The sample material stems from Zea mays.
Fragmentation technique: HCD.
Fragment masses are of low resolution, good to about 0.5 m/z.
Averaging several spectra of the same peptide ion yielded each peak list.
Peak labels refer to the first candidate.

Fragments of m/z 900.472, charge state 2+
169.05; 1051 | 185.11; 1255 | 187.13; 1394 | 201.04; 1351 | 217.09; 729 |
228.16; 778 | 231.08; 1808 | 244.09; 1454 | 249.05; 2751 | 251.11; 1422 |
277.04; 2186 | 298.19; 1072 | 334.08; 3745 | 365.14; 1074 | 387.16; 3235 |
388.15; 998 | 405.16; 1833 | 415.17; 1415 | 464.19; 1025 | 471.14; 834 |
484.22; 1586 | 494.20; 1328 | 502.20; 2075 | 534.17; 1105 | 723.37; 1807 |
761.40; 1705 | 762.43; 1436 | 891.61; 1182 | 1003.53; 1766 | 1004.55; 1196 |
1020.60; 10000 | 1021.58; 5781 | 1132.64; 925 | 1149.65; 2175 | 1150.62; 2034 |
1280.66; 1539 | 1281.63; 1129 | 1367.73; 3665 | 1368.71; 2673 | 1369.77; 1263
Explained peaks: {"249.05": "a2", "277.04": "b2", "334.08": "b3", "405.16": "a4", "415.17": "b4-H2O", "494.20": "y4-NH3", "502.20": "b5-H2O", "723.37": "y6", "891.61": "prec-H2O(2+)", "1003.53": "y9-NH3", "1004.55": "y9-NH3 13C", "1020.60": "y9", "1021.58": "y9 13C", "1132.64": "y10-NH3", "1149.65": "y10", "1280.66": "y11", "1281.63": "y11 13C", "1367.73": "y12", "1368.71": "y12 13C"}
Interpretation: EFGVSMEPSILVNHIK, 90%
Modified residues: none
Formula: C81H130N20O24S
Theoretical neutral mass: 1798.9288 Da
Intensity explained: 63%
Stretches of unproven order: E1-F2, P8-I10, L11-K16